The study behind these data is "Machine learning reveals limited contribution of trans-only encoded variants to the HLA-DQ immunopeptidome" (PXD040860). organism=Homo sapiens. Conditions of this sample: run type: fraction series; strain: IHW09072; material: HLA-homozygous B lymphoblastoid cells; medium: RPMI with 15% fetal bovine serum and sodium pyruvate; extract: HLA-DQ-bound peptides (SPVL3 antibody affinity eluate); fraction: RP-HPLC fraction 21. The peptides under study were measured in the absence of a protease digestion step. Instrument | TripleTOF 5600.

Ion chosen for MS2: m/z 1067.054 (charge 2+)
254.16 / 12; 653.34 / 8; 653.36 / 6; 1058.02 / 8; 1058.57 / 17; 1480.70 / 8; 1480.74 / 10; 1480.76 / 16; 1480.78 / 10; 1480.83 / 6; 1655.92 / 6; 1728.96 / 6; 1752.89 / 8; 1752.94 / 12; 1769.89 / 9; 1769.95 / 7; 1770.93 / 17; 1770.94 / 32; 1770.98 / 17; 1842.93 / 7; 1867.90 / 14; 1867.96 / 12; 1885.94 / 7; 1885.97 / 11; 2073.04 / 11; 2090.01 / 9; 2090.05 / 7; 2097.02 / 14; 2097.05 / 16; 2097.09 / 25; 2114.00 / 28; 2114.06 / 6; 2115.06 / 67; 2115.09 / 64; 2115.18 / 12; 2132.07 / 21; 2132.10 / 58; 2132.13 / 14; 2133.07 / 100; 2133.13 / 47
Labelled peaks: 1480.74 = y13, 254.16 = b2 +RP, 653.34 = b6, 1655.92 = b15, 1770.94 = b16 +D, 1885.97 = b17 +D, 1752.94 = b16-H2O, 1867.96 = b17-H2O, 2133.07 = precursor
Sequences that fit:
* RPGRGEPRFIAVGYVDDTQ	0.90
Modifications: none | Molecular formula: C93H145N29O29 | Monoisotopic mass: 2132.0763 Da | Matched intensity: 27% | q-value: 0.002